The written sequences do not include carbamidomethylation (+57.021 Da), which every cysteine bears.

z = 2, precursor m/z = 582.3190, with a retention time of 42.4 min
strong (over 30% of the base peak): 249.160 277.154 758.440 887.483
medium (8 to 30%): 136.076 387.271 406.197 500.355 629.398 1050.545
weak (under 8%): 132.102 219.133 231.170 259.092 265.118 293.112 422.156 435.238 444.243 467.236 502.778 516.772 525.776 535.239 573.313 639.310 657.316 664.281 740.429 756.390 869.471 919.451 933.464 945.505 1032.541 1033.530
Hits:
1. LYEEEIRVL | high, 99%
Calculated mass: 1162.6234 Da; Mass error: +0.0 ppm; Order not fixed by the main ion series: none
Fragment annotation: 132.102 (y1), 231.170 (y2), 387.271 (y3), 500.355 (y4), 629.398 (y5), 758.440 (y6), 887.483 (y7), 444.243 (y7(2+)), 1050.545 (y8), 525.776 (y8(2+)), 277.154 (b2), 406.197 (b3), 535.239 (b4), 664.281 (b5), 933.464 (b7), 467.236 (b7(2+)), 1032.541 (b8), 516.772 (b8(2+)), 740.429 (y6-H2O), 869.471 (y7-H2O), 435.238 (y7-H2O(2+)), 249.160 (a2), 573.313 (p-H2O(2+)), 259.092 (int(EE)), 265.118 (int(YE-CO)), 293.112 (int(YE)), 422.156 (int(YEE)), 136.076 (Imm-Y)

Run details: Conditions of this sample: run type: standard. Fragmentation used: HCD. The peptides are synthetic standards.